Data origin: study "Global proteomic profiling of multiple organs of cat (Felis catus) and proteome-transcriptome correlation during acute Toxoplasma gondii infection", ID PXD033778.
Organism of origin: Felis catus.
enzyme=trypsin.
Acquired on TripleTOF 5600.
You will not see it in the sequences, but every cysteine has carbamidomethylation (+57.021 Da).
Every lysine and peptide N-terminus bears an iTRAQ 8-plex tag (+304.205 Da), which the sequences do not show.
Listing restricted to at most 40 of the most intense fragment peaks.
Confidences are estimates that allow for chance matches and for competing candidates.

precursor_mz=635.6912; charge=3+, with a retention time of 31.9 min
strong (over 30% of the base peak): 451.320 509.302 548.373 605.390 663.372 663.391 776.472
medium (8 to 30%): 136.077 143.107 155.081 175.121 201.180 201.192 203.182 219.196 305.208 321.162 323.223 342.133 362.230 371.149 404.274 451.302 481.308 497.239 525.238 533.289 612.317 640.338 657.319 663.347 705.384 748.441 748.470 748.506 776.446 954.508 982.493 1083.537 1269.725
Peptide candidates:
1) GFPGLPGPSGEPGK (high)
PTMs: only the fixed ones
Chemical formula: C73[13C]14H137N21[15N]2O24
Theoretical neutral mass: 1904.0617 Da
Mass error: -5.2 ppm
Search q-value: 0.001
Measured neutral mass: 1904.052 Da
Ions assigned: b1 (362.230), y1 (451.320), a2 (481.308), b2 (509.302), y3 (605.390), b4 (663.372), b5 (776.472)